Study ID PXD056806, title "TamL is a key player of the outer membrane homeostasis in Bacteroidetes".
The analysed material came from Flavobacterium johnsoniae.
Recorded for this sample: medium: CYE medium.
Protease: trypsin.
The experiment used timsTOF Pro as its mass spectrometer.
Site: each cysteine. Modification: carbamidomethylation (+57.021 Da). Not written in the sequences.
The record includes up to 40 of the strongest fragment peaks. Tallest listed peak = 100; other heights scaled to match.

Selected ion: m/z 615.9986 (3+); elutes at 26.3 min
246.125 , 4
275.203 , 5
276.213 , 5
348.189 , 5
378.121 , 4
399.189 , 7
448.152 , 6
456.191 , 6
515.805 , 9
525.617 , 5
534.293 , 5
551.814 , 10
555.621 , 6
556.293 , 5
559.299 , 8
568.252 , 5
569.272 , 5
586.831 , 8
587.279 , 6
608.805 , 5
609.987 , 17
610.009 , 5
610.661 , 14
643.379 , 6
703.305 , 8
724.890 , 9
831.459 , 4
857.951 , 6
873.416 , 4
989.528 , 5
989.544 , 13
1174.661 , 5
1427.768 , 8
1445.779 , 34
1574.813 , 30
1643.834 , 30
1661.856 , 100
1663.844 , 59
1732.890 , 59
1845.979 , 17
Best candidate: LASECLAAAKEEGAAVKK
Confidence in the match: 99%
PTMs: only the fixed ones
Share of listed intensity explained: 59%
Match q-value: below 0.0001
Source protein: Small ribosomal subunit protein uS7 (rpsG, A5FMY4)
Protein positions: 122-139
Organism: Flavobacterium johnsoniae
Residues whose order the peaks leave open: A7-K10, E11-K18
Peaks accounted for: 448.152 is internal-ASEC | 586.831 is y12(2+) | 609.987 is parent-18(3+) | 643.379 is y13(2+) | 831.459 is y8 | 857.951 is y17-18(2+) | 1427.768 is y14-18 | 1445.779 is y14 | 1574.813 is y15 | 1643.834 is y16-18 | 1661.856 is y16 | 1732.890 is y17 | 1845.979 is parent